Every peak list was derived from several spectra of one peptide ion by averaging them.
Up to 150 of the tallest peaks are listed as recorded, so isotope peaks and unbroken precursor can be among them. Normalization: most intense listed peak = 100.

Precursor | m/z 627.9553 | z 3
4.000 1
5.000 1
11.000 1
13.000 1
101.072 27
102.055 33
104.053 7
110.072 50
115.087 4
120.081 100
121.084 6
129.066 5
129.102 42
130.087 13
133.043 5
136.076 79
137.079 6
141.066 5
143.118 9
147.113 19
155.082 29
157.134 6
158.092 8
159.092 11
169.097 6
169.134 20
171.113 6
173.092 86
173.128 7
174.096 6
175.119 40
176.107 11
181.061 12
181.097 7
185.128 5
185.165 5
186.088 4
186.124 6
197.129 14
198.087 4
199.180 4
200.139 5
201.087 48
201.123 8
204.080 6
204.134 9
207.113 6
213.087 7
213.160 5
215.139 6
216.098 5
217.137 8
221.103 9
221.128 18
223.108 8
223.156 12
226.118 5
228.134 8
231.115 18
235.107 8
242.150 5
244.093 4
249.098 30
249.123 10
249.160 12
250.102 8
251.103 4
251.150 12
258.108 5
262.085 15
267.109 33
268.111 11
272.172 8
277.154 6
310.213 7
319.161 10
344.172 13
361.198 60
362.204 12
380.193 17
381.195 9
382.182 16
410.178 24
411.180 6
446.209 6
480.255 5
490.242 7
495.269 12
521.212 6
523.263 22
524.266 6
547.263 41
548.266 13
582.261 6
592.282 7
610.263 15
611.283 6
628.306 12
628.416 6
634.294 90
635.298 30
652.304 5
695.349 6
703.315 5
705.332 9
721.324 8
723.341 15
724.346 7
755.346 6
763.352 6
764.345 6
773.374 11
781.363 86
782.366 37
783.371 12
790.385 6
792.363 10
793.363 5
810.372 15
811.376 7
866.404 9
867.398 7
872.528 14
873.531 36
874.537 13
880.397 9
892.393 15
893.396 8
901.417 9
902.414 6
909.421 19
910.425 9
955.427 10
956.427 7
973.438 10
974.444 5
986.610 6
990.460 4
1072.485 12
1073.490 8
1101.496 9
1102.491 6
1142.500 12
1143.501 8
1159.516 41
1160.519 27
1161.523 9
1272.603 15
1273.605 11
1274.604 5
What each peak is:
101.072  Q immonium
102.055  E immonium
110.072  H immonium
120.081  F immonium
121.084  F immonium 13C
136.076  Y immonium
137.079  Y immonium 13C
158.092  y(1)-17
159.092  W immonium
173.092  a(2)
173.128  int. IS-28
174.096  a(2) 13C
175.119  y(1)
198.087  int. SQ-18
201.087  b(2)
201.123  int. IS
207.113  int. FS-28
216.098  int. SQ
223.108  int. SY-28
223.156  int. HI-28
235.107  int. FS
251.103  int. SY
251.150  int. HI
258.108  b(3)
344.172  y(2)-17
361.198  y(2)
362.204  y(2) 13C
382.182  y(6)-18(2+)
410.178  int. GSQH
411.180  int. GSQH 13C
446.209  y(7)-18(2+)
490.242  y(3)
547.263  y(4)
548.266  y(4) 13C
582.261  a(6)
610.263  b(6)
634.294  y(5)
635.298  y(5) 13C
695.349  a(7)
705.332  y(11)(2+)
723.341  b(7)
724.346  b(7) 13C
763.352  y(6)-18
781.363  y(6)
782.366  y(6) 13C
783.371  y(6) 13C2
792.363  b(8)-18
793.363  b(8)-18 13C
810.372  b(8)
811.376  b(8) 13C
892.393  y(7)-17
893.396  y(7)-17 13C
909.421  y(7)
910.425  y(7) 13C
955.427  b(9)-18
956.427  b(9)-18 13C
973.438  b(9)
974.444  b(9) 13C
1072.485  y(8)
1073.490  a(10)
1101.496  b(10)
1102.491  b(10) 13C
1142.500  y(9)-17
1143.501  y(9)-17 13C
1159.516  y(9)
1160.519  y(9) 13C
1161.523  y(9) 13C2
1272.603  y(10)
1273.605  y(10) 13C
1274.604  y(10) 13C2
Assignment: AEGSQHISYQFSGEWR
Estimated probability: 99%
PTMs: none
Elemental formula: C83H116N24O27
Backbone bonds with an ion: 13 of 15
From protein: Uncharacterized protein YfeY (yfeY, P76537)

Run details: Taxonomy: Escherichia coli. The experiment used HCD for fragmentation.